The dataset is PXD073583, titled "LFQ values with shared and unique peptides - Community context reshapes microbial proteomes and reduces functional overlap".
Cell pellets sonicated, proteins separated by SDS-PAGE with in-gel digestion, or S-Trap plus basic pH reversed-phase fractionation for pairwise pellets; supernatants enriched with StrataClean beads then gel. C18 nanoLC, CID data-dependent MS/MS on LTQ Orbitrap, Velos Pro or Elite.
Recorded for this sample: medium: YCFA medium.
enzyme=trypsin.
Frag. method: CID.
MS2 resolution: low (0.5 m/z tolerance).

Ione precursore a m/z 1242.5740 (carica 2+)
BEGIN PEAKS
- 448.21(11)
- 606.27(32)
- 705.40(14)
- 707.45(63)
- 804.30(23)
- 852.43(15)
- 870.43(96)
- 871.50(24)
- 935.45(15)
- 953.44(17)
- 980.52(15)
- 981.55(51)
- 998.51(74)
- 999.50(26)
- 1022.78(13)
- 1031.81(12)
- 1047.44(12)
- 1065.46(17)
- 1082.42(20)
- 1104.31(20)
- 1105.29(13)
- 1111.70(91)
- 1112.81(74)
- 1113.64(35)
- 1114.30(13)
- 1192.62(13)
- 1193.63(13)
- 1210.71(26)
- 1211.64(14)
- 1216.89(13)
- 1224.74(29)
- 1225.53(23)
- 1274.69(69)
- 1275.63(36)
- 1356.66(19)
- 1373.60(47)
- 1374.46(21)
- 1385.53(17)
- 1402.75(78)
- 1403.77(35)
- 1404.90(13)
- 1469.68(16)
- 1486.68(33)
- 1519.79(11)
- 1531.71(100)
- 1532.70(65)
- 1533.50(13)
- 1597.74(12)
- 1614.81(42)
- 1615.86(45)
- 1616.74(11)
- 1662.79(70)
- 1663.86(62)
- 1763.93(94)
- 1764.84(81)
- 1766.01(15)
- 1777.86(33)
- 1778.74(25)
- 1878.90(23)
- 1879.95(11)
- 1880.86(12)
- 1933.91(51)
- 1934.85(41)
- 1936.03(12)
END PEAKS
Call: MQYQGLTMEQYLQYTGTTAEK, very high, 99%
Mods: none | Chemical formula: C108H166N26O37S2 | Calculated mass: 2483.1349 Da | Backbone bonds with an ion: 13 of 20 | Protein: Trigger factor (tig, A0A1M6FL79) | Position in protein: 323-343 | Measured neutral mass: 2483.133 Da | Order not fixed by the main ion series: M1-Y3, G5-L6, G16-T17, T18-K21
Identified fragments: y4 = 448.21 | y6 = 606.27 | y7 = 707.45 | y8 = 870.43 | y9 = 998.51 | y10 = 1111.70 | y11 = 1274.69 | y12 = 1402.75 | y13 = 1531.71 | y14 = 1662.79 | y15 = 1763.93 | y17 = 1933.91 | y18++ = 1031.81 | b8 = 953.44 | b9 = 1082.42 | b11 = 1373.60 | b12 = 1486.68 | b13 = 1614.81 | b14 = 1777.86 | b15 = 1878.90 | y8-H2O = 852.43 | y9-H2O = 980.52 | b7-H2O = 804.30 | b8-H2O = 935.45 | b9-NH3 = 1065.46 | b10-H2O = 1192.62 | b11-NH3 = 1356.66 | b12-NH3 = 1469.68 | b13-NH3 = 1597.74 | y8 13C = 871.50 | y9 13C = 999.50 | y10 13C = 1112.81 | y11 13C = 1275.63 | b11 13C = 1374.46 | y12 13C = 1403.77 | y13 13C = 1532.70 | b13 13C = 1615.86 | y14 13C = 1663.86 | y15 13C = 1764.84 | b14 13C = 1778.74 | b15 13C = 1879.95 | y17 13C = 1934.85